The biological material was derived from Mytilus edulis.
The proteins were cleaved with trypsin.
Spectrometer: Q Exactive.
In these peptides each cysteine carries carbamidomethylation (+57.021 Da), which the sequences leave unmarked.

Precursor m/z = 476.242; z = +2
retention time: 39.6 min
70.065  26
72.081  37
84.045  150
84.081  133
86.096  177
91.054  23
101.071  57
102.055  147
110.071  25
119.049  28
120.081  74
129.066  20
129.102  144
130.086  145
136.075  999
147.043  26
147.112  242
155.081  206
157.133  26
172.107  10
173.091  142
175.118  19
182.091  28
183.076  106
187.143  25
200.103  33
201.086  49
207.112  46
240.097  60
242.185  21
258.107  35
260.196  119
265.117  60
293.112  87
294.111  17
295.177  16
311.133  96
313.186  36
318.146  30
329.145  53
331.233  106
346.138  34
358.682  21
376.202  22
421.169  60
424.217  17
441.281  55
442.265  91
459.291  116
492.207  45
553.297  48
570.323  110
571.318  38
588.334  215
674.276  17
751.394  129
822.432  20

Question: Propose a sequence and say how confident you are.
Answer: EAYEQALK, 99%

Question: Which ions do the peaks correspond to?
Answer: E-18 immonium (84.045) | K-17 immonium (84.081) | L/I immonium (86.096) | Q immonium (101.071) | a1 (102.055) | y1-18 (129.102) | y1-17 (130.086) | Y immonium (136.075) | y1 (147.112) | int. QA-28 (172.107) | a2 (173.091) | b2-18 (183.076) | int. QA (200.103) | b2 (201.086) | int. EQ-18 (240.097) | y2-18 (242.185) | int. EQ (258.107) | y2 (260.196) | int. YE-28 (265.117) | int. YE (293.112) | int. EQA-18 (311.133) | int. QAL (313.186) | int. EQA (329.145) | y3 (331.233) | b3-18 (346.138) | y6^2+ (376.202) | int. YEQ (421.169) | y4-18 (441.281) | y4-17 (442.265) | y4 (459.291) | int. AYEQ (492.207) | y5-18 (570.323) | y5 (588.334) | b6-18 (674.276) | y6 (751.394) | y7 (822.432)